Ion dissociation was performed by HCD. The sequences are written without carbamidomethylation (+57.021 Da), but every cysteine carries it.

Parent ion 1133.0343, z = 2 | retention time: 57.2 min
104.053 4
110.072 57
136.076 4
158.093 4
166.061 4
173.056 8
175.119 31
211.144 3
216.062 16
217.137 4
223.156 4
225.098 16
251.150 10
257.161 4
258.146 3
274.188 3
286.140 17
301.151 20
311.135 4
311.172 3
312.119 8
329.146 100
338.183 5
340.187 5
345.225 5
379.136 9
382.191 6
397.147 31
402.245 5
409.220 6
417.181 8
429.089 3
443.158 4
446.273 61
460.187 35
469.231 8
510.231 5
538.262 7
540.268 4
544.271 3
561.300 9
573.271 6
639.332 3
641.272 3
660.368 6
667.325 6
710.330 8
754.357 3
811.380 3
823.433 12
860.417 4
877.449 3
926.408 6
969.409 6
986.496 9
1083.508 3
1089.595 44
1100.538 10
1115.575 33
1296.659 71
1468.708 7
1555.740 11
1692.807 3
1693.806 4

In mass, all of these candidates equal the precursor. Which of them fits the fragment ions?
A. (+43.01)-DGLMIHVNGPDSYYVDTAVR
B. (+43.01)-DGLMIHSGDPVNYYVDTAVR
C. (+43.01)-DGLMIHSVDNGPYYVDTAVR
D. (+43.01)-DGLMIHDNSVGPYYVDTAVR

Best fit: B

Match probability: 0.99
Fragment ions:
175.119,y1
274.188,y2
345.225,y3
446.273,y4
561.300,y5
660.368,y6
823.433,y7
986.496,y8
1100.538,y9
1296.659,y11
1468.708,y13
1555.740,y14
1692.807,y15
216.062,b2
329.146,b3
460.187,b4
573.271,b5
710.330,b6
969.409,b9
158.093,y1-NH3
257.161,y2-NH3
544.271,y5-NH3
1083.508,y9-NH3
311.135,b3-H2O
301.151,a3
173.056,internal GD
223.156,internal IH-CO
225.098,internal HS
251.150,internal IH
311.172,internal PVN
338.183,internal IHS
382.191,internal MIH
397.147,internal HSGD
104.053,immonium M
110.072,immonium H
136.076,immonium Y
1693.806,y15 M+1